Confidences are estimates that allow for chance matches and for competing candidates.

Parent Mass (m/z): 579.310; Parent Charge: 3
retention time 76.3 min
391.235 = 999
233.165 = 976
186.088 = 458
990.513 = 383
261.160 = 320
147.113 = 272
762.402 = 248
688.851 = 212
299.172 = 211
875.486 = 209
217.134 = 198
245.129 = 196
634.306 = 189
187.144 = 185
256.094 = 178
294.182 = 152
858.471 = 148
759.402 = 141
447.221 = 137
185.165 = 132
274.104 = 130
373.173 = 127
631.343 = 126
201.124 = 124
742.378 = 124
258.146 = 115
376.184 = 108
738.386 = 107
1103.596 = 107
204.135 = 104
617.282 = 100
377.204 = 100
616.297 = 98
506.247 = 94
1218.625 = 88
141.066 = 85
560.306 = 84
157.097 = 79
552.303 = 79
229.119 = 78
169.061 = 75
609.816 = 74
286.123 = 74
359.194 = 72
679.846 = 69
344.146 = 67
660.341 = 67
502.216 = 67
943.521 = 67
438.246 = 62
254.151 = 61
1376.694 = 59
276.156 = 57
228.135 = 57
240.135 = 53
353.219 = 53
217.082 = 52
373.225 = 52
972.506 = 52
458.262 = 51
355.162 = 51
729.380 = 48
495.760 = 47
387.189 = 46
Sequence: FLVGTDIDLKQETEK [99%]
Modifications: none | Formula: C77H126N18O27 | Share of listed intensity explained: 55% | Protein's organism: Fusobacterium nucleatum | Observed mass: 1734.908 Da
Interpreted peaks: 147.11 -> y1; 276.16 -> y2; 377.20 -> y3; 506.25 -> y4; 634.31 -> y5; 762.40 -> y6; 875.49 -> y7; 438.25 -> y7 2+; 990.51 -> y8; 495.76 -> y8 2+; 1103.60 -> y9; 552.30 -> y9 2+; 1218.63 -> y10; 609.82 -> y10 2+; 660.34 -> y11 2+; 1376.69 -> y12; 688.85 -> y12 2+; 738.39 -> y13 2+; 261.16 -> b2; 258.15 -> y2-H2O; 359.19 -> y3-H2O; 616.30 -> y5-H2O; 617.28 -> y5-NH3; 972.51 -> y8-H2O; 679.85 -> y12-H2O 2+; 729.38 -> y13-H2O 2+; 233.17 -> a2; 157.10 -> VG internal; 201.12 -> DI-CO internal; 217.08 -> TD internal; 229.12 -> DI internal; 256.09 -> GTD-H2O internal; 274.10 -> GTD internal; 344.15 -> DID internal; 373.17 -> VGTD internal; 387.19 -> GTDI internal
Apparently also in the isolation window: ANIVQALAGDGK, 2+, precursor 578.82. Ions: 186.09 -> b2; 204.14 -> y2; 299.17 -> b3; 376.18 -> y4; 447.22 -> y5; 560.31 -> y6; 631.34 -> y7; 759.40 -> y8; 858.47 -> y9

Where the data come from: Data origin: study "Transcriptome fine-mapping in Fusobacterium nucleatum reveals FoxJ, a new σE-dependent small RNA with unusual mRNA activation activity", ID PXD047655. Species of origin: Fusobacterium nucleatum subsp. nucleatum ATCC 23726. enzyme=trypsin. Recorded with HCD fragmentation (instrument: Orbitrap Fusion).